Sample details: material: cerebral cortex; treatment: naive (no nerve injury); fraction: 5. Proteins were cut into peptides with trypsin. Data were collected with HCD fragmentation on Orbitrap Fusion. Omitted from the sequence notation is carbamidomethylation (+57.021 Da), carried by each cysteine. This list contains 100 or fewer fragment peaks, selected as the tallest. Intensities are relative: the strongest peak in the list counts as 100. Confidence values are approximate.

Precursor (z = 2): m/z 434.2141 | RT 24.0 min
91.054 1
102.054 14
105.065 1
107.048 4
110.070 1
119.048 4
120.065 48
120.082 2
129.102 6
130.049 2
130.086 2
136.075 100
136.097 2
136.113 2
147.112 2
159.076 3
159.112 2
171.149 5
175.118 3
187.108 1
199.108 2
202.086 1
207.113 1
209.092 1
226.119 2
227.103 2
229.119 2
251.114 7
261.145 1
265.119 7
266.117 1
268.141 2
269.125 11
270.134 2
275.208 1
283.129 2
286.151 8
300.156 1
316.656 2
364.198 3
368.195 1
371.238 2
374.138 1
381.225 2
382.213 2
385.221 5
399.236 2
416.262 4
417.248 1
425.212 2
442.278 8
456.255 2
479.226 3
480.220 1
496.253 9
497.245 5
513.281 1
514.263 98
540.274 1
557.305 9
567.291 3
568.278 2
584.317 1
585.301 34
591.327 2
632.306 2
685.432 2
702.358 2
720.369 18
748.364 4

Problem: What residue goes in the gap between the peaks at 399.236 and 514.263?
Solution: The observed gap, 115.027, agrees with the residue mass of asparagine (N) with deamidation, 115.027.

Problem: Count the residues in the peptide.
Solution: 7 residues in total.

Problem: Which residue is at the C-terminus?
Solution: Threonine, T.

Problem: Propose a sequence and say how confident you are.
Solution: ERLN[Deamidated]AYT
Est. probability: 98%

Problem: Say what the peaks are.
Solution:
136.075: immonium Y
514.263: b4
120.065: y1
585.301: b5
720.369: y6-H2O
102.054: a1
269.125: b2-NH3
557.305: a5
496.253: b4-H2O
286.151: b2
265.119: y2-H2O
385.221: int. RLN[Deamidated]
748.364: b6
567.291: b5-H2O
568.278: b5-NH3
399.236: b3
268.141: b2-H2O
229.119: int. LN[Deamidated]
371.238: a3
283.129: y2
382.213: b3-NH3
425.212: p-H2O++
381.225: b3-H2O
456.255: int. RLN[Deamidated]A
300.156: int. LN[Deamidated]A